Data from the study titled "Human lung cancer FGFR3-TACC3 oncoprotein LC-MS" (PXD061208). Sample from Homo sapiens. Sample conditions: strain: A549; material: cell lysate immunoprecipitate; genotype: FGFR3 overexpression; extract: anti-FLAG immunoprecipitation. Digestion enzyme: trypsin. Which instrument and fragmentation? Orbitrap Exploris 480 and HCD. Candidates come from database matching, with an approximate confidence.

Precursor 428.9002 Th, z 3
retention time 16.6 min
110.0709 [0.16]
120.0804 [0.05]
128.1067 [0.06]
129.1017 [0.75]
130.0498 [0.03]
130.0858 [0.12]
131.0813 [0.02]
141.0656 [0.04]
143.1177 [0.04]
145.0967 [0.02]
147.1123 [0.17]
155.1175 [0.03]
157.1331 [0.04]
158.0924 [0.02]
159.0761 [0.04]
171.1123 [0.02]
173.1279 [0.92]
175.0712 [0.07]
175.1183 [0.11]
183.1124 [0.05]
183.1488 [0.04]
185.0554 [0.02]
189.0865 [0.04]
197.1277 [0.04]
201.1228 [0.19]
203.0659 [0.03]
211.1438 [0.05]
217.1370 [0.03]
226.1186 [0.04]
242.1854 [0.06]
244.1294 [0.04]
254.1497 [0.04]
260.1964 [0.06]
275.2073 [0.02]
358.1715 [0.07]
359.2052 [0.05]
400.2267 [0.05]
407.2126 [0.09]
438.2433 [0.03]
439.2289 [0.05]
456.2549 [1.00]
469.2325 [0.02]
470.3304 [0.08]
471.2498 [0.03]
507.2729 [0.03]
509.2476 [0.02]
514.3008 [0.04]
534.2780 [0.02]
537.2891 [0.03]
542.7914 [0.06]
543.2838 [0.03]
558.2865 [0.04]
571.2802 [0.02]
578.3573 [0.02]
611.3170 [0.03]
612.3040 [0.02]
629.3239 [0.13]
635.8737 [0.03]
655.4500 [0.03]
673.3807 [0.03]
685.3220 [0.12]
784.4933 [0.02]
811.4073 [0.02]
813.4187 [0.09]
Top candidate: TVASIKNDPPSR (99%)
Precursor mass error: -3.6 ppm
Intensity explained: 56%
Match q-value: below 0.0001
Protein: Kinesin-like protein KIF2A (KIF2A, O00139)
Position in protein: 97-108
Precursor neutral mass: 1283.679 Da
Fragment ions: 175.12: y1, 359.21: y3, 456.25: y4, 571.28: y5, 685.32: y6, 813.42: y7, 407.21: y7^2+, 507.27: y9^2+, 542.79: y10^2+, 201.12: b2, 158.09: y1-NH3, 438.24: y4-H2O, 439.23: y4-NH3, 534.28: y10-NH3^2+, 183.11: b2-H2O, 254.15: b3-H2O, 173.13: a2, 131.08: internal AS-CO, 141.07: internal AS-H2O, 143.12: internal VA-CO, 159.08: internal AS, 171.11: internal VA, 242.19: internal IK, 358.17: internal KND